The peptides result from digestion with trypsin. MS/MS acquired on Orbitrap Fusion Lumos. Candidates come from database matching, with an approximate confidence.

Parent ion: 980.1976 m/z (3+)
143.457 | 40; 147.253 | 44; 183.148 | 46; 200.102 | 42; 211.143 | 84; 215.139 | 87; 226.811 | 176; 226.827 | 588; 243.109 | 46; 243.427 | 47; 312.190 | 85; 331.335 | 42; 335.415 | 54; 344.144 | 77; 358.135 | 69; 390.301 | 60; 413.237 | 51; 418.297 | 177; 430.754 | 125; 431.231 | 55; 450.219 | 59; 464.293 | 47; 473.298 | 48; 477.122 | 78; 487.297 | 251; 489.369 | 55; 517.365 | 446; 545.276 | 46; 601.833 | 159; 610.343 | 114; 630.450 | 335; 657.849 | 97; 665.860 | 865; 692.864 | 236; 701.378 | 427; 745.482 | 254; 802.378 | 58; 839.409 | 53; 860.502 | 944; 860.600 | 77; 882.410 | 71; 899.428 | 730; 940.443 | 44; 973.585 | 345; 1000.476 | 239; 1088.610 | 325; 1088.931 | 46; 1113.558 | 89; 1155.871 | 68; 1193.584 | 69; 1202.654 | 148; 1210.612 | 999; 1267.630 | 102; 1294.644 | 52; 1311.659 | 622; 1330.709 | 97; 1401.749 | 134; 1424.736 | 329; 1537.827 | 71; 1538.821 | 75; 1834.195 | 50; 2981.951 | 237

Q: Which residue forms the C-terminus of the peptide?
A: Arginine, symbol R.

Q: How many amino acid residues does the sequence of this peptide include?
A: Residues: 23.

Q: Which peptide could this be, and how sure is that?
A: {"[TMTpro]-LVIDDIDNQALITPLTPEQNQQR": "99%"}

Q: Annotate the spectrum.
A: 183.148 int(PL-CO) | 200.102 int(QA) | 211.143 int(PL) | 215.139 int(IT) | 243.109 int(NQ) | 312.190 int(ITP) | 344.144 int(IDD) | 358.135 int(DNQ) | 390.301 a1 | 413.237 int(TPLT) | 418.297 b1 | 431.231 y3 | 450.219 y7^2 | 489.369 a2 | 517.365 b2 | 545.276 y4 | 630.450 b3 | 745.482 b4 | 802.378 y6 | 860.502 b5 | 882.410 y7-NH3 | 899.428 y7 | 973.585 b6 | 1000.476 y8 | 1088.610 b7 | 1113.558 y9 | 1193.584 y10-NH3 | 1202.654 b8 | 1210.612 y10 | 1294.644 y11-NH3 | 1311.659 y11 | 1330.709 b9 | 1401.749 b10 | 1424.736 y12 | 1537.827 y13 | 1538.821 y13 13C

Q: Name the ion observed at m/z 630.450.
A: The ion b3 accounts for m/z 630.450: the first 3 residues (LVI), charge 1+.